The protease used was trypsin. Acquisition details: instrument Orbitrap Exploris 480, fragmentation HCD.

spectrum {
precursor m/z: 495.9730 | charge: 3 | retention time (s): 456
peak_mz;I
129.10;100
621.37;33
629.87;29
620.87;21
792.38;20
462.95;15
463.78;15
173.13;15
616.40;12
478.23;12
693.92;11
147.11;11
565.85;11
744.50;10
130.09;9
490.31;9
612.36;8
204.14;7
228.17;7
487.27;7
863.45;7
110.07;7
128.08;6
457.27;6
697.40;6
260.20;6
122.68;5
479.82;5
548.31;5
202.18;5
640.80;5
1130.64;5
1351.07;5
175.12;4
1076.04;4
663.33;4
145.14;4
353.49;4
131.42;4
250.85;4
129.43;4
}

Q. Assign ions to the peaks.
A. 147.11: y1 +K | 260.20: y2 +L | 616.40: y5 +VEK | 744.50: y6 +K | 479.82: y8 2+ +TL | 565.85: y10 2+ +GD | 629.87: y11 2+ +Q | 693.92: y12 2+ +K | 462.95: y12 3+ | 228.17: b2 +VK | 129.10: y1-H2O | 130.09: y1-NH3 | 620.87: y11-H2O 2+ | 621.37: y11-NH3 2+ | 490.31: p-NH3 3+

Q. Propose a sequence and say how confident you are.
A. VKQGDTLKVEKLK
Probability correct: 99%